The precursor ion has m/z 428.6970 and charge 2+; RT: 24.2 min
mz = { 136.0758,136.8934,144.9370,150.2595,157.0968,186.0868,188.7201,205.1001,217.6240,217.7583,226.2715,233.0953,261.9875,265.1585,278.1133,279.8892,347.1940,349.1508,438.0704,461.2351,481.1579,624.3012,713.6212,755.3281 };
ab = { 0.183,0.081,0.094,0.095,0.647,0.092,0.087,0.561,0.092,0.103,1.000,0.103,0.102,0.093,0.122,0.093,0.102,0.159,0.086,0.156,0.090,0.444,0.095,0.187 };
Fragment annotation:
- imm. Y, 136.0758
- a2, 205.1001
- b2, 233.0953
- y3, 347.1940
- internal YNA, 349.1508
- y4, 461.2351
- y5, 624.3012
- y6, 755.3281
Sequences that fit:
1) TMYNAEK, very strong
Modified residues: none | Elemental formula: C36H57N9O13S | Matched intensity: 39% | Protein: Uncharacterized protein (CHLRE_05g234637v5, A8JE07) | Position in protein: 13-19 | Residues whose order the peaks leave open: A5-K7

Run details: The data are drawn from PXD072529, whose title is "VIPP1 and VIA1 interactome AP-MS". Organisms in this study: Synechocystis sp. PCC 6803 and Chlamydomonas reinhardtii. Recorded for this sample: extract: co-immunoprecipitation eluate, in-gel trypsin digest. Proteins were proteolysed with trypsin. Which fragmentation method? HCD.